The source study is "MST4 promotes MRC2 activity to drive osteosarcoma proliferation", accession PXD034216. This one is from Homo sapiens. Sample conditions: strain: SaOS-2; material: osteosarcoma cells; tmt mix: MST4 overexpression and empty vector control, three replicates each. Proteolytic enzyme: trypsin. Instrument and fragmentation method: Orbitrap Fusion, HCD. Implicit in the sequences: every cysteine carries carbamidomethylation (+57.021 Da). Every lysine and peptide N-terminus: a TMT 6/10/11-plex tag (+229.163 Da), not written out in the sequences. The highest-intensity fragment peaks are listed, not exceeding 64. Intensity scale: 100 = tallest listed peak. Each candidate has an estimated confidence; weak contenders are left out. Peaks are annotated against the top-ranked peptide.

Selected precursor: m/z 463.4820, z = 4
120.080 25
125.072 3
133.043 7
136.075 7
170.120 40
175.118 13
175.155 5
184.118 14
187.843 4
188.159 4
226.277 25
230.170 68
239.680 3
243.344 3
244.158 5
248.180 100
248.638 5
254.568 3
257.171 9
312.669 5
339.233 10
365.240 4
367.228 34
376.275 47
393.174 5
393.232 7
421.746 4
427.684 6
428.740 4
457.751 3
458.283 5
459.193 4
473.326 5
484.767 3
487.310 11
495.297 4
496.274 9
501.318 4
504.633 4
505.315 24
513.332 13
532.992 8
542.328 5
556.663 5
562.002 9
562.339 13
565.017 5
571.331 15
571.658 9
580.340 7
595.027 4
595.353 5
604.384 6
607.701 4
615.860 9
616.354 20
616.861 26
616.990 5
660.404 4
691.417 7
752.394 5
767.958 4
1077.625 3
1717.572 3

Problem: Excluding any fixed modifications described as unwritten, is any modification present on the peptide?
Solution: Nope.

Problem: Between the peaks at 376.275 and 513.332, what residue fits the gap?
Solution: The gap is 137.057, which matches histidine (H), residue mass 137.059.

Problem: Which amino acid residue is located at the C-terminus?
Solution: K, that is, lysine.

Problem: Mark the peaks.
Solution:
376.28 → y1
513.33 → y2
257.17 → y2++
660.40 → y3
367.23 → b1
184.12 → b1++
496.27 → b2
248.64 → b2++
393.17 → b4++
339.23 → a1
120.08 → imm F
133.04 → imm C(cam)
230.17 → whole tag

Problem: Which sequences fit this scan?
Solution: HEECCVFFHK, probability 99%

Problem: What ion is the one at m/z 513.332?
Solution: The identity of the m/z 513.332 peak is y2: the last 2 residues (HK), charge 1+.

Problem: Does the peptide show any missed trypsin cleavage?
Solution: Count: 0.